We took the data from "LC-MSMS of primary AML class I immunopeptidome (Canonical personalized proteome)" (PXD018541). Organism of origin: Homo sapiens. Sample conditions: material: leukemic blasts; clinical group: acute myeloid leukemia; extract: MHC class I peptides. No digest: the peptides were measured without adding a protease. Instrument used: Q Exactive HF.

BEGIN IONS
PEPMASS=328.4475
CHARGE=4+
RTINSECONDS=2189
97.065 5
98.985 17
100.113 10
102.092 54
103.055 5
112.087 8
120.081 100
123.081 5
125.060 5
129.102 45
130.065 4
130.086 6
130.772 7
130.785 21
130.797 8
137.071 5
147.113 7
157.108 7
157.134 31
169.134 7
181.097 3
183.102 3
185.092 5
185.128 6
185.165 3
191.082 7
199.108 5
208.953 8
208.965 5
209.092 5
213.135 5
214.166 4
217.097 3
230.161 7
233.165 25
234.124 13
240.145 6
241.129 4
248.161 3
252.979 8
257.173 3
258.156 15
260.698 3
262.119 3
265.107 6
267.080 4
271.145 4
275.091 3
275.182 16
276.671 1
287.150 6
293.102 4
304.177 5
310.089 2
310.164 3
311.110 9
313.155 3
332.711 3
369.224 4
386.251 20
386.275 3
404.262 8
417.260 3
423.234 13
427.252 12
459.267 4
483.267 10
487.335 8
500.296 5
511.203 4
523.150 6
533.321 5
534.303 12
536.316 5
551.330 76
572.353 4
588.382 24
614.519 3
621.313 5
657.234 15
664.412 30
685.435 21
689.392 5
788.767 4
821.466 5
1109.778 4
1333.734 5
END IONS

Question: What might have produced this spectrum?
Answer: RTKNFIFRTK
How sure: high

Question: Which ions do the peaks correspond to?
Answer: 112.087 [R-NH3 immonium], 120.081 [F immonium], 129.102 [y1-H2O], 130.086 [y1-NH3], 147.113 [y1], 230.161 [a2], 240.145 [b2-H2O], 241.129 [b2-NH3], 248.161 [y2], 258.156 [b2], 332.711 [y5++], 369.224 [b3-NH3], 386.251 [b3], 404.262 [y3], 417.260 [int(IFR)], 483.267 [b4-NH3], 500.296 [b4], 533.321 [y4-H2O], 534.303 [y4-NH3], 551.330 [y4], 664.412 [y5]

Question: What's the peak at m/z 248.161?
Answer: m/z 248.161 is due to y2, that is, the last 2 residues (TK), charge 1+.

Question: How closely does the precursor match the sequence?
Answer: The calculated m/z equals 328.4477; accordingly, the error equals -0.8 ppm.